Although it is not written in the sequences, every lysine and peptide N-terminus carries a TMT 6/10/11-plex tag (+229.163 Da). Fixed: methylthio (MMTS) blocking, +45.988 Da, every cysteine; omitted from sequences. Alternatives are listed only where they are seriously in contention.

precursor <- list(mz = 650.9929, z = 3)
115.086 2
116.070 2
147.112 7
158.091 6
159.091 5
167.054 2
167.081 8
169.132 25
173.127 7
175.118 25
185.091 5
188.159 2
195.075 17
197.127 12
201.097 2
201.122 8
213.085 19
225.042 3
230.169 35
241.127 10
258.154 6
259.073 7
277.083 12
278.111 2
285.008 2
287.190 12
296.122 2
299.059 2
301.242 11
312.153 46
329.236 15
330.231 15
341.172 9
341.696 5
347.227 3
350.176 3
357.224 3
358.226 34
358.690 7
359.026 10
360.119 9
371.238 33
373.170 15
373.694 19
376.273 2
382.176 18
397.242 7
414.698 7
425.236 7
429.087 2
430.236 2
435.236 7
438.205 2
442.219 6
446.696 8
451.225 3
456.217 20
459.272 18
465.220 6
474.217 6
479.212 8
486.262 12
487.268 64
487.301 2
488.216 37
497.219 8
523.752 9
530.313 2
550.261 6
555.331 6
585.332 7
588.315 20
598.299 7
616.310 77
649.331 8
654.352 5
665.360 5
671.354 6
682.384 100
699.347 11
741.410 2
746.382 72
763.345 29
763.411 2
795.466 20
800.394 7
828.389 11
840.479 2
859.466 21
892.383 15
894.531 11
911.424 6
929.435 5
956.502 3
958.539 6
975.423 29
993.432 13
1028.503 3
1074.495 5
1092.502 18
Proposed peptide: GAEEM(+15.99)ETVIPVDIM(+15.99)R, very strong
PTMs: oxidation on M5 and oxidation on M14; Formula: C79[13C]4H140N19[15N]O29S2; Calculated mass: 1949.9641 Da; Source protein: Parkinson disease protein 7 homolog (Park7, O88767); Protein positions: 13-27; Taxon: Rattus norvegicus; Precursor neutral mass: 1949.957 Da
Annotated peaks: 158.091: y1-NH3 | 175.118: y1 | 230.169: whole tag | 258.154: y2-CH4SO | 287.190: b1 | 312.153: PVD internal | 330.231: a2 | 341.696: y6-CH4SO²⁺ | 358.226: b2 | 371.238: y3-CH4SO | 373.694: y6²⁺ | 425.236: IPVD internal | 430.236: y7²⁺ | 435.236: y3 | 459.272: a3 | 486.262: y4-CH4SO | 487.268: b3 | 550.261: y4 | 585.332: y5-CH4SO | 588.315: a4 | 598.299: b4-H2O | 616.310: b4 | 649.331: y5 | 682.384: y6-CH4SO | 699.347: b5-CH4SO | 746.382: y6 | 763.345: b5 | 795.466: y7-CH4SO | 828.389: b6-CH4SO | 859.466: y7 | 892.383: b6 | 894.531: y8-CH4SO | 929.435: b7-CH4SO | 958.539: y8 | 975.423: b7-H2O | 993.432: b7 | 1028.503: b8-CH4SO | 1074.495: b8-H2O | 1092.502: b8

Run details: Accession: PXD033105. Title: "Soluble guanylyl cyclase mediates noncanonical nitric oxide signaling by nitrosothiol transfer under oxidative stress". The study covers Mus musculus and Rattus norvegicus. The peptides come from proteins digested with trypsin. The instrument in this experiment was Q Exactive HF.